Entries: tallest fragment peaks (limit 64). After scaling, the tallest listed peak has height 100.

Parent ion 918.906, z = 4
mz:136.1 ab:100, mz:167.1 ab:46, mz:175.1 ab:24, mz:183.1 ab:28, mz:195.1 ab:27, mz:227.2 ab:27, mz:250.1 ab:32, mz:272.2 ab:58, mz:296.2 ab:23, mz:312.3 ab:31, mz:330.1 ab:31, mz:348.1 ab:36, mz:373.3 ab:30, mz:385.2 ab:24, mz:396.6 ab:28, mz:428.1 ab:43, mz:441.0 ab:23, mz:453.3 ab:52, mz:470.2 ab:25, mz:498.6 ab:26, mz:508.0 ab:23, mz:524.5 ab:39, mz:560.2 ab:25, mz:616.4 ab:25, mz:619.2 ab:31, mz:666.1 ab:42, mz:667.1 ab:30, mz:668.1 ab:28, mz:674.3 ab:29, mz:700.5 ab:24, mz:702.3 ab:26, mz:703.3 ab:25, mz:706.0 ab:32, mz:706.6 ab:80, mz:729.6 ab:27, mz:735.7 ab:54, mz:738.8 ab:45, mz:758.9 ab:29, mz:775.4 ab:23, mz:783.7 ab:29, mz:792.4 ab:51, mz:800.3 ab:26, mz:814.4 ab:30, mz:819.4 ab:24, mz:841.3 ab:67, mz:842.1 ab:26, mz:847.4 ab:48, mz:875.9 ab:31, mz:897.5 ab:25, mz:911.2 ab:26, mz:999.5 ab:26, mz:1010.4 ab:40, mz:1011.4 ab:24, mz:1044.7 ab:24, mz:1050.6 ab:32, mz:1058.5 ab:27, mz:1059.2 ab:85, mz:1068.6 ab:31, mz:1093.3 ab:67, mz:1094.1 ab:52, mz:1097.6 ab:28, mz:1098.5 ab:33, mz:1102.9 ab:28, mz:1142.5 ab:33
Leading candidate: T(ph)PS(ph)PPEEPSPLPS(ph)PTAS(ph)PNHTLAPASPAPVRPR
Confidence: tentative, 55%
Alternatives: T(ph)PS(ph)PPEEPS(ph)PLPSPTAS(ph)PNHTLAPASPAPVRPR - speculative, 15%; TPS(ph)PPEEPS(ph)PLPS(ph)PTAS(ph)PNHTLAPASPAPVRPR - speculative, 10%; T(ph)PS(ph)PPEEPSPLPSPT(ph)AS(ph)PNHTLAPASPAPVRPR - speculative, 5%; none of these - speculative, 15%
These differ only in where the modification sits.
Neutral mass: 3671.595 Da
Peaks accounted for, taking the likeliest candidate:
175.1: y1
272.2: y2
348.1: b3-H3PO4 or y6++
385.2: b6++
396.6: y7++
428.1: y3
524.5: y10++
616.4: y12++
706.6: y20+++
775.4: y7-NH3
792.4: y7
800.3: b7-H3PO4
841.3: y16++
911.2: y18-H3PO4++
1010.4: y19++ or y20-H3PO4++
1059.2: y20++
1102.9: b19++
1142.5: y21++

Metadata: Taxonomy: Mus musculus. Instrument = Orbitrap Fusion Lumos. Expect fragment mass errors of up to 0.5 m/z.